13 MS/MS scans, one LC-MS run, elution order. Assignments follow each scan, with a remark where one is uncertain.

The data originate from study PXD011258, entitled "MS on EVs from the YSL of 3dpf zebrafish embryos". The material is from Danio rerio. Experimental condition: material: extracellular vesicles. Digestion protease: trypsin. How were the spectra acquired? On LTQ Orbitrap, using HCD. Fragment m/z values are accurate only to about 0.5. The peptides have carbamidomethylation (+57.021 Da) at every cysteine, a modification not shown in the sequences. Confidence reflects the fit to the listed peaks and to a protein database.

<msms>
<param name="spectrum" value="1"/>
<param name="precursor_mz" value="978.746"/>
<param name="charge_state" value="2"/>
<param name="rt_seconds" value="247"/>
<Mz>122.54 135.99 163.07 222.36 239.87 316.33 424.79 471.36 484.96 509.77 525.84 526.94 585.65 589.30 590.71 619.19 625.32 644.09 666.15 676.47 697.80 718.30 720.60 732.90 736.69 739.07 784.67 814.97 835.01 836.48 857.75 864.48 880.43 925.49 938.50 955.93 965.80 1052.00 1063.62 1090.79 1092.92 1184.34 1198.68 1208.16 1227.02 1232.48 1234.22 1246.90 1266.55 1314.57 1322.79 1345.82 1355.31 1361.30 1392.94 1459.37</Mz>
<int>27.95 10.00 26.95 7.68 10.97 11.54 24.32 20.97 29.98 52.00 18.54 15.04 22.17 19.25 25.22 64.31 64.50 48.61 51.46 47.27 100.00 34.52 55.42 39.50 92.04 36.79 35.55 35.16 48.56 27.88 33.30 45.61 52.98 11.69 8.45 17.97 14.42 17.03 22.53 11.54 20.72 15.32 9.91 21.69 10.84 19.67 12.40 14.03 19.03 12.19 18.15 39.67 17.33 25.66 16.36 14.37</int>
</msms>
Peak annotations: none made
Candidate: not identified

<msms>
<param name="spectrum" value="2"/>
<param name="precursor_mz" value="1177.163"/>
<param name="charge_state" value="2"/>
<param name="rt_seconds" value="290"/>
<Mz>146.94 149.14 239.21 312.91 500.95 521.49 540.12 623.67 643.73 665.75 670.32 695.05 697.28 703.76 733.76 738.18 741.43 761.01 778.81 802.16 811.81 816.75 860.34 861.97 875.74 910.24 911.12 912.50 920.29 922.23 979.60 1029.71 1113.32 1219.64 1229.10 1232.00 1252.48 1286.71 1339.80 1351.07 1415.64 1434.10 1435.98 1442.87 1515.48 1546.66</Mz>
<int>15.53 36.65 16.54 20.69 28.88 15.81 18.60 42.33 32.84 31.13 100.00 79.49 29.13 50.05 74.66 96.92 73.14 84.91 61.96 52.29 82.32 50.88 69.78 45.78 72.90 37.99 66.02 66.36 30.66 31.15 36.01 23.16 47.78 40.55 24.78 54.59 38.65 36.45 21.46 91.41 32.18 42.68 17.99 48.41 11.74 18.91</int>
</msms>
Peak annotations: none made
Candidate: unknown

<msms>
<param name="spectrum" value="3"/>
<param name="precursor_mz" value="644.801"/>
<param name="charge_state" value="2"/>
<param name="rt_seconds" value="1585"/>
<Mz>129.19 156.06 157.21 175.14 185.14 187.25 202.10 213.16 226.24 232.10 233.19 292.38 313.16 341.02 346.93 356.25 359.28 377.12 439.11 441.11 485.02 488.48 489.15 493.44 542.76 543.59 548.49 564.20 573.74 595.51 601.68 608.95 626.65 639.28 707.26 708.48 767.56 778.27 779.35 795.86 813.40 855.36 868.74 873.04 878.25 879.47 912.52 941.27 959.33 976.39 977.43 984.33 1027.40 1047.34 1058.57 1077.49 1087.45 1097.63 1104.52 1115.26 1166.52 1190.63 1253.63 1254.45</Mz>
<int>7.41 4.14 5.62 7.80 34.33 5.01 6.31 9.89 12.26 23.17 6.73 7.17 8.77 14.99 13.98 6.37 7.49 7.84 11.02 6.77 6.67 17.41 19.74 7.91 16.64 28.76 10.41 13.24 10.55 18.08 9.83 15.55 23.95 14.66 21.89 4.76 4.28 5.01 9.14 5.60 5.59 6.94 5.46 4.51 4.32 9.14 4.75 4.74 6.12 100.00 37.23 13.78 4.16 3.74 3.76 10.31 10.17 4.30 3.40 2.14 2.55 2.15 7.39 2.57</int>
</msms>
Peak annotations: none made
Candidate: none found

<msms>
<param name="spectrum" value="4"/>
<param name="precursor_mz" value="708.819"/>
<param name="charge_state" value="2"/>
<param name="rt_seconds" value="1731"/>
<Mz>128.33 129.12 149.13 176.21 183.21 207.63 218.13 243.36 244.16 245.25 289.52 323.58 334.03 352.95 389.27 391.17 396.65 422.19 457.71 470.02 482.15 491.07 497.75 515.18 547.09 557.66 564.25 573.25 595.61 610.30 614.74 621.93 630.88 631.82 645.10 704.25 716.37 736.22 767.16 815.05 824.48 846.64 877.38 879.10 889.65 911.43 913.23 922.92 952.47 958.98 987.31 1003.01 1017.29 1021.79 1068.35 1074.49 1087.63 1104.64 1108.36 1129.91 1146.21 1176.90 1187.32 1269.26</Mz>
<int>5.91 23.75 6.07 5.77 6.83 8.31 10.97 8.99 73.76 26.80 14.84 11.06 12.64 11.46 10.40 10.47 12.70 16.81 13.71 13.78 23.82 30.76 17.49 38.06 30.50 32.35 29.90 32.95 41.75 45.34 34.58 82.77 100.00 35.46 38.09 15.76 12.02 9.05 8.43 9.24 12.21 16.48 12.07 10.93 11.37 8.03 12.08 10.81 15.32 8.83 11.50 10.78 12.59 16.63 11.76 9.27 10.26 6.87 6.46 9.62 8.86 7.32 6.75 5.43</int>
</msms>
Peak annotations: none made
Candidate: unassigned

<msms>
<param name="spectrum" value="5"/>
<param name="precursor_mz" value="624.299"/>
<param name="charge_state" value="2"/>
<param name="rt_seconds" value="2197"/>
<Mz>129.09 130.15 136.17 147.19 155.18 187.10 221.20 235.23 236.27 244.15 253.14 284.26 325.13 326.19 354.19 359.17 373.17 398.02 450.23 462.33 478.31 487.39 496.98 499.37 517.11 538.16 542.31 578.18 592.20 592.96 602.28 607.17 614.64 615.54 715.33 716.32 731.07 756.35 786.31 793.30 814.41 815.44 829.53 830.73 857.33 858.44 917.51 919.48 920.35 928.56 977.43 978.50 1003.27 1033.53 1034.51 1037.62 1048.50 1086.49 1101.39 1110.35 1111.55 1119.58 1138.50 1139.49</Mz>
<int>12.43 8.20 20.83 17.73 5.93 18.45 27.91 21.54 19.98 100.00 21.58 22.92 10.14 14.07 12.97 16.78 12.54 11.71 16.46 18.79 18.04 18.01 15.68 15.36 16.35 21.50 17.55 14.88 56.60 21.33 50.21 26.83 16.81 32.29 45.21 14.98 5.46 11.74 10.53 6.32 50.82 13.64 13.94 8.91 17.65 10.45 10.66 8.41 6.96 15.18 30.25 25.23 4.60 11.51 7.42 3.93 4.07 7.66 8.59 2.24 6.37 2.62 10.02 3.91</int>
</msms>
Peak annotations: none made
Candidate: unidentified

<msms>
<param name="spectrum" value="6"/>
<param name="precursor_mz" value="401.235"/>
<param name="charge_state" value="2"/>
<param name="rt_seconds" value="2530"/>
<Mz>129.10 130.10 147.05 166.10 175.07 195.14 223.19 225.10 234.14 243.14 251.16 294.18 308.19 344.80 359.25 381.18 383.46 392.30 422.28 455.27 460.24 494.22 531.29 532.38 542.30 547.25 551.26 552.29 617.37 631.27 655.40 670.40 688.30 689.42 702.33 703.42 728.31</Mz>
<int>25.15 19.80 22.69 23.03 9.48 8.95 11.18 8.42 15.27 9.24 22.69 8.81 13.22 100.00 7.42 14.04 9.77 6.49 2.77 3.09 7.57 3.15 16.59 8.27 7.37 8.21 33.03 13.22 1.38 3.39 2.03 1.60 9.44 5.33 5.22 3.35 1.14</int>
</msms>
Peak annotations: 129.10 (y1-H2O), 147.05 (y1), 223.19 (a2), 234.14 (b2-NH3), 251.16 (b2), 294.18 (y2), 308.19 (b3), 344.80 (y6++), 381.18 (y3), 392.30 (prec-H2O++), 494.22 (y4), 551.26 (y5), 552.29 (y5 isotope), 655.40 (b6), 670.40 (y6-H2O), 688.30 (y6), 689.42 (y6 isotope)
Candidate: IHGISFK
Assignment confidence: 95%
Also possible: -
Cleavages seen: 6 of 6 | Residues whose order the peaks leave open: none

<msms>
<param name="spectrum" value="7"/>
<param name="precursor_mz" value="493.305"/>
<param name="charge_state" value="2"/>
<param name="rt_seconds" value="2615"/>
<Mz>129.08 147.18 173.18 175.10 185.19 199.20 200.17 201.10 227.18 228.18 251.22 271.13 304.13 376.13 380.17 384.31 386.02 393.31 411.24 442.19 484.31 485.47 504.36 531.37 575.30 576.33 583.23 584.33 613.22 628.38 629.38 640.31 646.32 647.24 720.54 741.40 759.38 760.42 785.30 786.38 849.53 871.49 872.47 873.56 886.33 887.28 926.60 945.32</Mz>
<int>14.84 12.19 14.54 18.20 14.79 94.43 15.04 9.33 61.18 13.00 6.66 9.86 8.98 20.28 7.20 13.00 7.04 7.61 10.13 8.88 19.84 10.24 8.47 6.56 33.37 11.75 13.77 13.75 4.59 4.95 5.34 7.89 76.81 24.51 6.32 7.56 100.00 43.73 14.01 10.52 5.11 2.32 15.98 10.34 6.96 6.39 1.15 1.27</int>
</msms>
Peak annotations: 129.08 (y1-H2O), 147.18 (y1), 199.20 (a2), 227.18 (b2), 376.13 (y3), 380.17 (y7++), 393.31 (b4-H2O), 411.24 (b4), 484.31 (prec-H2O++), 504.36 (y4), 575.30 (y5), 576.33 (y5 isotope), 628.38 (y6-H2O), 629.38 (y6-NH3), 646.32 (y6), 647.24 (y6 isotope), 741.40 (y7-H2O), 759.38 (y7), 760.42 (y7 isotope), 872.47 (y8), 873.56 (y8 isotope)
Candidate: LLIAAQTQK
Assignment confidence: 99%
Also possible: -
Cleavages seen: 7 of 8 | Residues whose order the peaks leave open: T7-Q8

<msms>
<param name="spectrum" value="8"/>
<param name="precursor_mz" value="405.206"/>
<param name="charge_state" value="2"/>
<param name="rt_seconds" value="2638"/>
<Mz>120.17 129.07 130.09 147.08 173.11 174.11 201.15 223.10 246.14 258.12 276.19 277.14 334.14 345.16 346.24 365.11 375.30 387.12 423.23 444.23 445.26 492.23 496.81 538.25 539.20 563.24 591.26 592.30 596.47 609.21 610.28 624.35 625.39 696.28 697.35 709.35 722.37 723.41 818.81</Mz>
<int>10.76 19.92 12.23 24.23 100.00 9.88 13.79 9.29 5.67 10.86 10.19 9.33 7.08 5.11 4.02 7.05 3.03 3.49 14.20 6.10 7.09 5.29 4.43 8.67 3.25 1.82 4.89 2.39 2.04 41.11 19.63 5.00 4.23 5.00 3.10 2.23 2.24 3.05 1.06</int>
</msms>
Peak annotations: 120.17 (imm. F), 129.07 (y1-H2O), 147.08 (y1), 173.11 (a2), 201.15 (b2), 258.12 (y2-H2O), 276.19 (y2), 387.12 (b4), 423.23 (y3), 538.25 (y4), 539.20 (y4 isotope), 591.26 (y5-H2O), 609.21 (y5), 610.28 (y5 isotope), 722.37 (y6)
Candidate: SLADFEK
Assignment confidence: 98%
Also possible: -
Cleavages seen: 6 of 6 | Residues whose order the peaks leave open: none

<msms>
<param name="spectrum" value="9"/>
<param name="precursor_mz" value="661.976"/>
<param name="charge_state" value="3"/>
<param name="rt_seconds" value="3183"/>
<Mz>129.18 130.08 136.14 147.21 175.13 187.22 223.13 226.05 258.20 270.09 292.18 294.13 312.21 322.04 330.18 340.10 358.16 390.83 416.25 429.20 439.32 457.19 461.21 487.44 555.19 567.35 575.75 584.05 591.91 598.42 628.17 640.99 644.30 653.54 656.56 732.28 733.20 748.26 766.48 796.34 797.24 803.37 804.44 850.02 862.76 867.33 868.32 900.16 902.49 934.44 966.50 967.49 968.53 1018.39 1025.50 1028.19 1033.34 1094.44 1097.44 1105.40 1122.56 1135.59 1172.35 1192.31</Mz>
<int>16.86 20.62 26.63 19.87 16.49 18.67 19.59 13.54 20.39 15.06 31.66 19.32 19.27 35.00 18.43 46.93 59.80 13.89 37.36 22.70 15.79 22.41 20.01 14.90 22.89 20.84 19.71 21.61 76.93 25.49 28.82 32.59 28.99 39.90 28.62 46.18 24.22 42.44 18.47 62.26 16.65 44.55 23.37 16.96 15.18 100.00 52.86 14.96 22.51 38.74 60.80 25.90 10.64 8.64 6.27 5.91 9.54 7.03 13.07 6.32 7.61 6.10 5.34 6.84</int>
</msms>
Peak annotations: none made
Candidate: unassigned

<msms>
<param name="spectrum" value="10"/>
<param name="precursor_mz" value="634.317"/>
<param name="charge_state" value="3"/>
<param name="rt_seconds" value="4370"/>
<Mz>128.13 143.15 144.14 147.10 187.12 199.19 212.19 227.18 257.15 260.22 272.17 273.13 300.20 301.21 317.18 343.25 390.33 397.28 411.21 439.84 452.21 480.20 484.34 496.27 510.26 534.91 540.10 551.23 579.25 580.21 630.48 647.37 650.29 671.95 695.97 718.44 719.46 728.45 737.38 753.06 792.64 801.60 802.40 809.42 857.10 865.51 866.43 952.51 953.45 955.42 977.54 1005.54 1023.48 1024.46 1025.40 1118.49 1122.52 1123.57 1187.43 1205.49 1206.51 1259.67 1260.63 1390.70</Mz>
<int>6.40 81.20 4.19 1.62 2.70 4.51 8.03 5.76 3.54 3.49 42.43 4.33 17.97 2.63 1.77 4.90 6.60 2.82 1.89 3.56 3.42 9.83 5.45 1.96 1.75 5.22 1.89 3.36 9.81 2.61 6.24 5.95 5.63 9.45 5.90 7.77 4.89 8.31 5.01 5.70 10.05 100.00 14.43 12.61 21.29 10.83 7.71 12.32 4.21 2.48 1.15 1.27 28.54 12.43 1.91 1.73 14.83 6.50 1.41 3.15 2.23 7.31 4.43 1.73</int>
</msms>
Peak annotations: none made
Candidate: none found

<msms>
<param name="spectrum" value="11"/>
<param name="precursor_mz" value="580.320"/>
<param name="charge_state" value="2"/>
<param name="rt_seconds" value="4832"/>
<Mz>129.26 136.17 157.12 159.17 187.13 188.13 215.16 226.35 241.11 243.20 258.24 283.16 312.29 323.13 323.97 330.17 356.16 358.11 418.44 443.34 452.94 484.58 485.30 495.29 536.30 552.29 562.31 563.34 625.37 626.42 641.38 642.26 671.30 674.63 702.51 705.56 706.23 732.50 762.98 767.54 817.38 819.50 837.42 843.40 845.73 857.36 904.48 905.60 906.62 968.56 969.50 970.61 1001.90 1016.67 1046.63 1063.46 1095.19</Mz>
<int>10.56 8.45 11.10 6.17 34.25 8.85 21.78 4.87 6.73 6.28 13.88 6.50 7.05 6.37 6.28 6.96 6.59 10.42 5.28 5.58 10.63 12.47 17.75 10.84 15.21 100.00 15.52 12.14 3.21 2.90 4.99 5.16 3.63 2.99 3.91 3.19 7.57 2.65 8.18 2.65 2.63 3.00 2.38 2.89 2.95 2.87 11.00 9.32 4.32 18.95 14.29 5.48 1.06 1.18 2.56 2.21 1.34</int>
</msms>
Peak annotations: none made
Candidate: no confident match

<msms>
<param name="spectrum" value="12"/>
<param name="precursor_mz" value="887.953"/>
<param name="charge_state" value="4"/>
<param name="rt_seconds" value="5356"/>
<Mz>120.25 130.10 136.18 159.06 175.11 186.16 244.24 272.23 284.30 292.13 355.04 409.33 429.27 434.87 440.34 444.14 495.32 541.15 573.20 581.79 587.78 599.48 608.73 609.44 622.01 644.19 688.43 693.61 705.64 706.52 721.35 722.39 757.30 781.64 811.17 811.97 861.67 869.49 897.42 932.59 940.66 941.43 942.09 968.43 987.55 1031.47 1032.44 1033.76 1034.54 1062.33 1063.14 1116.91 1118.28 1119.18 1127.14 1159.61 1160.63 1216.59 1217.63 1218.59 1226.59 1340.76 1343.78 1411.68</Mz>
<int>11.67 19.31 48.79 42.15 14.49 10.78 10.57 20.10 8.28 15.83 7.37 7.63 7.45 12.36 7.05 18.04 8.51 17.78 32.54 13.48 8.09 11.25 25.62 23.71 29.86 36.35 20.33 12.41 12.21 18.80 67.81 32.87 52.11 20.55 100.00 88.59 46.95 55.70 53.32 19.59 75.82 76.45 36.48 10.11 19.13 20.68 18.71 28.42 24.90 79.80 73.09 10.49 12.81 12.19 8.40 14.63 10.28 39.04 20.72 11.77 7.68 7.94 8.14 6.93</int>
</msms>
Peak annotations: none made
Candidate: no reliable match

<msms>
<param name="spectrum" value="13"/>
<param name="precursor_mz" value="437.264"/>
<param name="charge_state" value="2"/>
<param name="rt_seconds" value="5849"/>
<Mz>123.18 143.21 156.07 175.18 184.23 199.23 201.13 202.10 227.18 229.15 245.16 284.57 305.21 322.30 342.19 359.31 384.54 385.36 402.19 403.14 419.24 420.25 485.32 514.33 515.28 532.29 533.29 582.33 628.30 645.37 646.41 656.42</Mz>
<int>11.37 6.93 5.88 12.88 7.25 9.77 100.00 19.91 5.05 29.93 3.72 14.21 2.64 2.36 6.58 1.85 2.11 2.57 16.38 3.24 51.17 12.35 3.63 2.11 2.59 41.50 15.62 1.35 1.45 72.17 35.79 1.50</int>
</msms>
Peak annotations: 175.18 (y1), 201.13 (a2), 229.15 (b2), 305.21 (y2-NH3), 322.30 (y2), 342.19 (b3), 402.19 (y3-NH3), 403.14 (y3-NH3 isotope), 419.24 (y3), 420.25 (y3 isotope), 514.33 (y4-H2O), 515.28 (y4-NH3), 532.29 (y4), 533.29 (y4 isotope), 645.37 (y5), 646.41 (y5 isotope)
Candidate: DIILPFR
Assignment confidence: 85%
Also possible: -
Cleavages seen: 5 of 6 | Residues whose order the peaks leave open: D1-I2